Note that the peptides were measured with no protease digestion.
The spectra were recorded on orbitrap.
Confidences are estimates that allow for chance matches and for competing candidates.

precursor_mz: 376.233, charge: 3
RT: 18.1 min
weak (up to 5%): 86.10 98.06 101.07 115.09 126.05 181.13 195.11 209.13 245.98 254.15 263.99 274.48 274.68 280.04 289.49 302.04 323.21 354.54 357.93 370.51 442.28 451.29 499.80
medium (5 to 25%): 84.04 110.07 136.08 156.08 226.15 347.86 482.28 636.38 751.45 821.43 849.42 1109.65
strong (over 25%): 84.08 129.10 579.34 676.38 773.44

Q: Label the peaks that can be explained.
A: y1 +H = 156.08; y4 +VRA = 482.28; y5 +P = 579.34; y6 +P = 676.38; y7 +P = 773.44; y9^2+ +PK = 499.80; b2 +KP = 226.15; b5^2+ +KPP = 274.68; b6^2+ +P = 323.21; b2-NH3 = 209.13; b8-NH3^2+ = 442.28; int PP = 195.11; imm(K-NH3) = 84.08; imm(H) = 110.07

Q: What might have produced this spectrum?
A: KPKPPPVRAH
P(correct): 99%

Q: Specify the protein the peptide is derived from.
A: Calpain-7 (CAPN7, Q9Y6W3), residues 167 to 176.

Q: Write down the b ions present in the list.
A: b2, b5 and b6.

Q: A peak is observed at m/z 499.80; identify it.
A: The identity of the m/z 499.80 peak is y9^2+: the last 9 residues (PKPPPVRAH), charge 2+.